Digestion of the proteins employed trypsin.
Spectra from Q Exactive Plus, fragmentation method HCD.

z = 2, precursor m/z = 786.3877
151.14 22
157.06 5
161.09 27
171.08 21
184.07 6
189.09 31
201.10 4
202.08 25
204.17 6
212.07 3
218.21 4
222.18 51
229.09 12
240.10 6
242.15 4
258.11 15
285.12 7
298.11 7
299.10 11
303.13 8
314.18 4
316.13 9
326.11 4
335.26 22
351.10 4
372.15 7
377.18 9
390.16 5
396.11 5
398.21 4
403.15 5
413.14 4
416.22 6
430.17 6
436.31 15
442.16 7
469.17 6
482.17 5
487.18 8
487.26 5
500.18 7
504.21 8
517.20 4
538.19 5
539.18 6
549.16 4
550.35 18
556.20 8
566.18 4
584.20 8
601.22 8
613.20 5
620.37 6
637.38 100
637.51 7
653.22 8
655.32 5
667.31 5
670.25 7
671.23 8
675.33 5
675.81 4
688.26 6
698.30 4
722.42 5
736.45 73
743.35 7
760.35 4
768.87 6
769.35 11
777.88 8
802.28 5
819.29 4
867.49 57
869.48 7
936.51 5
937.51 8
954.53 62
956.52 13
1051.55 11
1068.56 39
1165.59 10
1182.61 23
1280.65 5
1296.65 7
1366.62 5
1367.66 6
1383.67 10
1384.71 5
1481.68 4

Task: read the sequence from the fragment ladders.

Converting the precursor at m/z 786.3877 (2+) to neutral mass gives 1570.761 Da.

Beginning at water plus a proton (19.018), read the y ions from the C-terminus:
y1 151.14: +132.12 = K(+4.03)
y2 222.18: +71.04 = A
y3 335.26: +113.08 = L/I
y4 436.31: +101.05 = T
y5 550.35: +114.04 = N
y6 637.38: +87.03 = S
y7 736.45: +99.07 = V
y8 867.49: +131.04 = M
y9 954.53: +87.04 = S
y10 1068.56: +114.03 = N
y11 1182.61: +114.05 = N
y12 1296.65: +114.04 = N
y13 1383.67: +87.02 = S
Subtract the last y ion from the whole peptide (MH+): 188.10 = a gap that could be S + T

b fragments, read from the N-terminus, starting with one proton (1.007):
b2 189.09: +188.08 = a gap that could be S + T
b4 390.16: +201.07 = a gap that could be N + S
b5 504.21: +114.05 = N

From these steps alone: [188.08 Da]SNNNSMVSNTLAK(+4). Read L as L or I.

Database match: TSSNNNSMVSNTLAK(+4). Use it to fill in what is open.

Gap 188.08 -> TS (188.080)
Whole peptide: calculated 1570.756 Da, measured 1570.761.

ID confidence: very strong, 99%
Labelled peaks:
* 151.14 = y1+
* 161.09 = a2+
* 171.08 = b2-H2O+
* 184.07 = int(SN-H2O)
* 189.09 = b2+
* 201.10 = int(NN-CO)
* 202.08 = int(SN)
* 204.17 = y2-H2O+
* 222.18 = y2+
* 229.09 = int(NN)
* 258.11 = b3-H2O+
* 285.12 = int(SNT-H2O)
* 298.11 = int(SNN-H2O)
* 303.13 = int(SNT)
* 316.13 = int(SNN)
* 335.26 = y3+
* 372.15 = b4-H2O+
* 390.16 = b4+
* 403.15 = int(SSNN)
* 416.22 = int(SNTL)
* 430.17 = int(SNNN)
* 436.31 = y4+
* 487.18 = b5-NH3+
* 504.21 = b5+
* 550.35 = y5+
* 601.22 = b6-NH3+
* 637.38 = y6+
* 688.26 = b7-NH3+
* 736.45 = y7+
* 777.88 = prec-NH3++
* 819.29 = b8-NH3+
* 867.49 = y8+
* 936.51 = y9-H2O+
* 937.51 = y9-NH3+
* 954.53 = y9+
* 1051.55 = y10-NH3+
* 1068.56 = y10+
* 1165.59 = y11-NH3+
* 1182.61 = y11+
* 1296.65 = y12+
* 1383.67 = y13+